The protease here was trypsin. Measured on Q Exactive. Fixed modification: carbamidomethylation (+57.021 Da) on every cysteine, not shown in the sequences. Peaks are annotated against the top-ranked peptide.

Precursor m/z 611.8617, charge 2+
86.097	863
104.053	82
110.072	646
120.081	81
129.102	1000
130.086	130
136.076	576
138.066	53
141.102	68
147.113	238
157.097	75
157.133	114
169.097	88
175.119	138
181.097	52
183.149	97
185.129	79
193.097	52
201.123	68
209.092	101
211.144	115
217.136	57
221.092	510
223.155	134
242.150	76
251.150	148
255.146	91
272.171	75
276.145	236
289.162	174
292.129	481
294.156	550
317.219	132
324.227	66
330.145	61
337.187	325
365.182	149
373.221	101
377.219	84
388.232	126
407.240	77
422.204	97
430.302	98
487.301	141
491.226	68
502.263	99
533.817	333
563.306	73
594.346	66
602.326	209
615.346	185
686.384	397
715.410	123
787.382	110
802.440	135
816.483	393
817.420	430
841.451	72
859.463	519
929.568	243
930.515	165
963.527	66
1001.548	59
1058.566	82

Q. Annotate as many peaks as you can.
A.
86.097 immonium L/I
110.072 immonium H
129.102 a2
130.086 y1-NH3
147.113 y1
157.097 b2
223.155 int(HL-CO)
251.150 int(HL)
276.145 b3-H2O
294.156 b3
317.219 y3
407.240 b4
430.302 y4
533.817 y10^2
816.483 y8
929.568 y9
963.527 b10

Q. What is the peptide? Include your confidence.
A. GVHLGDTILGIK - very high

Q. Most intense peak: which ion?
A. m/z 129.102 is due to a2, that is, the first 2 residues (GV), charge 1+, minus CO.

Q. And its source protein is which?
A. argininosuccinate synthase (argG, Q1D261), residues 255 to 266.

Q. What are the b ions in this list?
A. b2, b3, b4 and b10.

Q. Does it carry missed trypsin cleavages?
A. No site was missed.